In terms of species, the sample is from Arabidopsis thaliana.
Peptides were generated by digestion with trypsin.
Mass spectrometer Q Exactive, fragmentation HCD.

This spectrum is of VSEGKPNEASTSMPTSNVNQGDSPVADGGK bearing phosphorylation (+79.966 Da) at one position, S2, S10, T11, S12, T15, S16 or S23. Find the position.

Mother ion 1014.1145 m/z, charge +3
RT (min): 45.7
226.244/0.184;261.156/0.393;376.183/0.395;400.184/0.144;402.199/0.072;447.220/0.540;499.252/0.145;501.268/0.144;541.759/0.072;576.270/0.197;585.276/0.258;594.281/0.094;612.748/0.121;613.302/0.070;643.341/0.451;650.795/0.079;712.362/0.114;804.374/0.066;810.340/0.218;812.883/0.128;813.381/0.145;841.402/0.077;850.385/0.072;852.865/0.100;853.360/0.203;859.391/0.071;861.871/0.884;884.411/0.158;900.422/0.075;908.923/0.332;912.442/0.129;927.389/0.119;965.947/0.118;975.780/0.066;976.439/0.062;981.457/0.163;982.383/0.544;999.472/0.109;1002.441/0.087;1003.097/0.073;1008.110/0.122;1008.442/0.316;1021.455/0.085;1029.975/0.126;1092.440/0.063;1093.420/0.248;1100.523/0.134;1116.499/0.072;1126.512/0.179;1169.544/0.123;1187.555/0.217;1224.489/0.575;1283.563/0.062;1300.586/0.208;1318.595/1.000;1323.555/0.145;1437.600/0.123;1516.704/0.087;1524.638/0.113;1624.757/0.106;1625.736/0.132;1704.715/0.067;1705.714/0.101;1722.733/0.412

Putting the modification on S23 matches b18++ at 908.923, y10+ at 982.383 and y12+ at 1224.489; putting it on S16 does not. The evidence from b18++ at 908.923, y10+ at 982.383 and y12+ at 1224.489 fits S23 and not T15. Fits S23, not S12: y17++ at 861.871, y12+ at 1224.489 and b13+ at 1318.595. The modification is located at S23, i.e. VSEGKPNEASTSMPTSNVNQGDS[Phospho]PVADGGK.

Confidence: 99%
Identified fragments:
b13+	1318.595
y17++	861.871
y12+	1224.489
y10+	982.383
y5+	447.220
y7+	643.341
y17+	1722.733
y4+	376.183
y3+	261.156
b18++	908.923
prec-NH3+++	1008.442
b12-H2O++	585.276
y11-NH3+	1093.420
y8+	810.340
b12+	1187.555
b13-H2O+	1300.586
y17-NH3++	853.360
y12-H3PO4+	1126.512
prec-H3PO4+++	981.457
y10-H3PO4+	884.411
y17-H3PO4++ 13C	813.381
y13+	1323.555
int PTSNV	499.252
b5+	501.268
int PTSN	400.184
b11+	1100.523
b9+	912.442
y17-H3PO4++	812.883
b20++	1029.975
b12-H2O+	1169.544
y14+	1437.600
prec-H2O+++	1008.110
y12++	612.748
y18++	927.389
b19++	965.947
b7+	712.362
y15+	1524.638
b10+	999.472
y17-H3PO4+	1624.757
y17-NH3+	1705.714
y17-H2O++	852.865
b12++	594.281
b15+	1516.704
b20-NH3++	1021.455
b13-H2O++	650.795
b8+	841.402
int SEGK	402.199
b17-H2O++	850.385
b11-H2O++	541.759
b17++	859.391
y17-H2O+	1704.715
y11-H2O+	1092.440